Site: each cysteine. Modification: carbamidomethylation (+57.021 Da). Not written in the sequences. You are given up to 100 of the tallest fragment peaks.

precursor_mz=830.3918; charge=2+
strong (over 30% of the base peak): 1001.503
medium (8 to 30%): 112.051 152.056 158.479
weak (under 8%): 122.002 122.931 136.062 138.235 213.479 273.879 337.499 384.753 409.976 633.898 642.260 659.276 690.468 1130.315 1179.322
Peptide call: SGWDNVPAPAEPTYR, probability 60% / other, probability 40%
Precursor neutral mass: 1658.769 Da
Peak labels: 1001.503 [y9+], 659.276 [b6+], 642.260 [b6-NH3+]

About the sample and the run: The sample comes from Escherichia coli. Experimental condition: strain: chi1488 (minicell-producing); material: minicells (cell poles); extract: anti-GFP pull-down of MS2-GFP-bound RNA, on-bead tryptic digest. Proteolytic enzyme: trypsin. The data come from Q Exactive Plus. Peaks come from MaxQuant's processed lists, in which most multiply charged fragments are given as 1+.